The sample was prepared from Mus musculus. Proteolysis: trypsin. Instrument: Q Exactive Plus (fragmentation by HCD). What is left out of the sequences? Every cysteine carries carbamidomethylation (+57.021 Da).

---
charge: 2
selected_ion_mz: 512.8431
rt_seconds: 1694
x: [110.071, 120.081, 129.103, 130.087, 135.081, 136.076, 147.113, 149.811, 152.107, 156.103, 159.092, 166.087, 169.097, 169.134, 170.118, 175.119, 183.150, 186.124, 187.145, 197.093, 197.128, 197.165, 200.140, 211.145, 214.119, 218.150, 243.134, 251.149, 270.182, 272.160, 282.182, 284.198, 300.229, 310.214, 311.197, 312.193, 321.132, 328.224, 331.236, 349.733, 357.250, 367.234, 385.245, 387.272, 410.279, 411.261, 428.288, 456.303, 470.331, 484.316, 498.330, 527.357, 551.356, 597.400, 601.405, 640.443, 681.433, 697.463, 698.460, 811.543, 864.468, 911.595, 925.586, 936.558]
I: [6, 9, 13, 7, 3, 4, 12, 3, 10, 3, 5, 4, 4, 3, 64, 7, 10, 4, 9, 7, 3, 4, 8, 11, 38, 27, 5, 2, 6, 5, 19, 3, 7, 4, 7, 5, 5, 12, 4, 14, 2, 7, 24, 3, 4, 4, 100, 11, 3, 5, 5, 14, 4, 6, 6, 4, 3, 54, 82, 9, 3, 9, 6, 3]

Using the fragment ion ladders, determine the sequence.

Precursor m/z = 512.8431, charge = 2+, neutral mass = 1023.672 Da.

From a start of water plus a proton (19.018), the y ions read from the C-terminal end:
y1 147.113: +128.095 = K
y2 218.150: +71.037 = A
y3 331.236: +113.086 = L/I
y4 428.288: +97.052 = P
y5 527.357: +99.069 = V
y6 640.443: +113.086 = L/I
y7 697.463: +57.020 = G
y 911.595: +214.132 = tentatively L/I + T, order unknown
The gap from the last y ion to the whole peptide (MH+) is 113.08, which corresponds to L/I

Beginning at a proton (1.007), read the b ions from the N-terminus:
b 328.224: +327.217 = a gap (residues unknown)
b 385.245: +57.021 = G
b 498.330: +113.085 = L/I
b 597.400: +99.070 = V

Partial sequence: L[214.132 Da]GLVPLAK. Each L may be isoleucine.

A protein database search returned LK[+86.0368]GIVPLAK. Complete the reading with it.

- K[+86.0368]: calculated 214.132, observed 214.132
The peptide's calculated mass is 1023.669 Da.

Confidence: 90%
Fragment matches: 129.10 (y1-H2O); 130.09 (y1-NH3); 147.11 (y1); 169.13 (internal-VP-CO); 183.15 (internal-PL-CO); 197.13 (internal-VP); 200.14 (y2-H2O); 211.15 (internal-PL); 218.15 (y2); 270.18 (internal-GIV); 272.16 (internal-K[+86.0368]G); 282.18 (internal-PLA); 300.23 (a2); 310.21 (b2-H2O); 311.20 (b2-NH3); 328.22 (b2); 331.24 (y3); 357.25 (a3); 367.23 (b3-H2O); 385.25 (b3); 410.28 (y4-H2O); 411.26 (y4-NH3); 428.29 (y4); 456.30 (y8++); 484.32 (internal-K[+86.0368]GIV); 498.33 (b4); 527.36 (y5); 597.40 (b5); 640.44 (y6); 697.46 (y7); 911.60 (y8)